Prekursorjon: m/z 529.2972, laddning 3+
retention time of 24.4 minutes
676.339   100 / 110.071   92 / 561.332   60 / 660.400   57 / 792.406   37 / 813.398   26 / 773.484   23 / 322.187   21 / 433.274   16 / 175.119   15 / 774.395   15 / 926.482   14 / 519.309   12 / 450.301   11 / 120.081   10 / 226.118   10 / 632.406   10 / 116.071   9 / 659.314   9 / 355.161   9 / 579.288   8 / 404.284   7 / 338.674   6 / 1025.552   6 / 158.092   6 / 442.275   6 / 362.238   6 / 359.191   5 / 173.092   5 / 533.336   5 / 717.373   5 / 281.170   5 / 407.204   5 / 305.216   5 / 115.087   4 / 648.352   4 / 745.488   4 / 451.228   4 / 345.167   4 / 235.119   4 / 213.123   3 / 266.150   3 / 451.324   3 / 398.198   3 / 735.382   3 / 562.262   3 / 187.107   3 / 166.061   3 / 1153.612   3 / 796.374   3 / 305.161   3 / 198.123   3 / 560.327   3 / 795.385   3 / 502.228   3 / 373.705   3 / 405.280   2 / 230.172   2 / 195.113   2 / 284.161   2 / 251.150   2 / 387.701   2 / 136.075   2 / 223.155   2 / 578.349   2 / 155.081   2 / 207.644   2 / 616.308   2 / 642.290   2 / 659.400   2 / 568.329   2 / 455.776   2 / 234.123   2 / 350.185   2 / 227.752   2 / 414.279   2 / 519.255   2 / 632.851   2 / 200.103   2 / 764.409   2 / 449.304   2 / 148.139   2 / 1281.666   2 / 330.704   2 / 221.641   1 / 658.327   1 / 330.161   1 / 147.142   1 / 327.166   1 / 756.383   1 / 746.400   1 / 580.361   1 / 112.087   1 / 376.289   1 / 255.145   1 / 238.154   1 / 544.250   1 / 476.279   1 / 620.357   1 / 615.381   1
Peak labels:
- 175.119: y(1)
- 322.187: y(2)
- 451.228: y(3)
- 226.118: y(3)++
- 579.288: y(4)
- 676.339: y(5)
- 338.674: y(5)++
- 813.398: y(6)
- 407.204: y(6)++
- 926.482: y(7)
- 1025.552: y(8)
- 1153.612: y(9)
- 362.238: b(1)
- 433.274: b(2)
- 561.332: b(3)
- 660.400: b(4)
- 773.484: b(5)
- 455.776: b(6)++
- 568.329: b(8)++
- 632.851: b(9)++
- 158.092: y(1)-NH3
- 305.161: y(2)-NH3
- 562.262: y(4)-NH3
- 658.327: y(5)-H2O
- 659.314: y(5)-NH3
- 330.161: y(5)-NH3++
- 795.385: y(6)-H2O
- 796.374: y(6)-NH3
- 398.198: y(6)-H2O++
- 405.280: a(2)
- 533.336: a(3)
- 632.406: a(4)
- 745.488: a(5)
- 200.103: AQ internal
- 223.155: IH-CO internal
- 235.119: HP internal
- 251.150: IH internal
- 355.161: PQE internal
- 502.228: PQEF internal
- 110.071: immonium H
- 112.087: immonium R-NH3
- 120.081: immonium F
- 305.216: tag ion
Interpretation: (tmtpro)-GAQVIHPQEFR 0.99
Mods: a TMTpro tag on the N-terminus; Precursor mass error: +0.0 ppm; Cleavages seen: 10 of 10; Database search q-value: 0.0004; Source protein: Dynein axonemal assembly factor 3 (DNAAF3, Q8N9W5); Position in protein: 221-231; Observed mass: 1584.870 Da

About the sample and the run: The sample is from Homo sapiens. Experimental condition: material: cells. Proteins were proteolysed with trypsin. Fragment ions were generated by HCD.